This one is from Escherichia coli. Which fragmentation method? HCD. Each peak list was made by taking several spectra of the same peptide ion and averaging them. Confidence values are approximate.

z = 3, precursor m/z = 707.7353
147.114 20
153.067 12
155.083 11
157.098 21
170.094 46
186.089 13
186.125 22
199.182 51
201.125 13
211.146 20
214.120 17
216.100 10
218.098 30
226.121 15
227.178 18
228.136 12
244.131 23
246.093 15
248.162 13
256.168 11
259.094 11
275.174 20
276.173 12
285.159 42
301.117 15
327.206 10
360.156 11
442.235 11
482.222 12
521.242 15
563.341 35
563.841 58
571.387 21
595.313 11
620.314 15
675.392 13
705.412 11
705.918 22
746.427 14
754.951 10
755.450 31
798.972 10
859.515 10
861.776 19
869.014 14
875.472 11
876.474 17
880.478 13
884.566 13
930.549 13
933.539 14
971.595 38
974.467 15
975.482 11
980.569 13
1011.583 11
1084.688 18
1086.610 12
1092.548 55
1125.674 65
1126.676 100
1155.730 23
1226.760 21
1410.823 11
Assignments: 1125.67 [y10] | 285.16 [internal ANV] | 563.34 [y10^2+] | 755.45 [y14^2+] | 705.92 [y13^2+] | 157.10 [b2] | 147.11 [y1] | 746.43 [y14-18^2+] | 869.01 [y16^2+] | 933.54 [y17^2+] | 880.48 [b9-17] | 482.22 [b5-17] | 442.24 [internal NLVN[Deamidated]] | 256.17 [b3] | 1410.82 [y13] | 595.31 [b6-17] | 1011.58 [y19^2+] | 327.21 [internal NLV]
First choice: VGVENLVN[Deamidated]AVPQLKDIANVK
Match probability: 50%
Alternative assignments: VGVENLVNAVPQLKDIAN[Deamidated]VK [40%]
The peaks do not settle the modification site.
Protein match: L-asparaginase 2 (ansB, P00805) | Location: 52-71